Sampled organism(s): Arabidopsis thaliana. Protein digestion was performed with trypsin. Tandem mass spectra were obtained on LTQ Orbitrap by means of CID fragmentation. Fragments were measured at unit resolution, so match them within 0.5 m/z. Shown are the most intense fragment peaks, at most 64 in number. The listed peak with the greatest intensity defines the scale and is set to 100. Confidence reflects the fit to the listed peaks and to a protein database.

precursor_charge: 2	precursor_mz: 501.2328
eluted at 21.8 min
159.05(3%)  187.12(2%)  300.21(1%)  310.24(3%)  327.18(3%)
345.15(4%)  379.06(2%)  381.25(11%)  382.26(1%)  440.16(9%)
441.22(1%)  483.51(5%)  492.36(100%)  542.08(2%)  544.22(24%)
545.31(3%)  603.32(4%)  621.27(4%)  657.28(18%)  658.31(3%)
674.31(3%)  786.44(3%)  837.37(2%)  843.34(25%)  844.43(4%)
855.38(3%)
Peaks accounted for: [(310.24, "y2 +M(+31.99)K"), (381.25, "y3 +A"), (544.22, "y4 +Y"), (657.28, "y5 +L"), (786.44, "y6 +E"), (843.34, "y7 +G"), (159.05, "b2 +GT"), (345.15, "b4 +GE"), (621.27, "b6 +LY"), (855.38, "b8 +AM(+31.99)"), (327.18, "b4-H2O"), (440.16, "b5-H2O"), (603.32, "b6-H2O"), (674.31, "b7-H2O"), (837.37, "b8-H2O"), (492.36, "parent-H2O^2+"), (382.26, "y3 13C"), (545.31, "y4 13C"), (658.31, "y5 13C"), (844.43, "y7 13C")]
Peptide: GTGELYAM(+31.99)K
Match confidence: fairly confident
Runners-up: none in contention
Modifications: dioxidation on M8 | Chemical formula: C42H68N10O16S | Mass error: -2.5 ppm | Intensity explained: 95% | Order not fixed by the main ion series: G1-T2